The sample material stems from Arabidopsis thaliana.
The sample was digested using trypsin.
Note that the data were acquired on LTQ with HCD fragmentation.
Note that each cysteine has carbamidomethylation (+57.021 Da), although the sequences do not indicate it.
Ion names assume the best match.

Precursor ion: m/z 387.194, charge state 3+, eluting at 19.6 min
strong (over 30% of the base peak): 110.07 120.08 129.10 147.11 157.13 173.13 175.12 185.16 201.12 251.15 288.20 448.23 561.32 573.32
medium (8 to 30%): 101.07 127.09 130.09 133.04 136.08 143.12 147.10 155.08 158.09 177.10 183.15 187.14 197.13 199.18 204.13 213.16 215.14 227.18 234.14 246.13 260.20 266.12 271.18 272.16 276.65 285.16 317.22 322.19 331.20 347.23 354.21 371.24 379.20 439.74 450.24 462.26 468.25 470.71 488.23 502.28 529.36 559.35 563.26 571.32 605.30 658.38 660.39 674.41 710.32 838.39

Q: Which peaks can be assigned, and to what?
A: 175.12 is y1; 288.20 is y2; 448.23 is y3; 563.26 is y4; 710.32 is y5; 838.39 is y6; 488.23 is y7^2; 322.19 is b3; 450.24 is b4; 158.09 is y1-NH3; 271.18 is y2-NH3; 157.13 is a2; 101.07 is immonium Q; 110.07 is immonium H; 120.08 is immonium F; 133.04 is immonium C(cam)

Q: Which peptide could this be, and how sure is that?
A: ALHQFDCLR (99%)

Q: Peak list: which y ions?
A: y1, y2, y3, y4, y5, y6 and y7.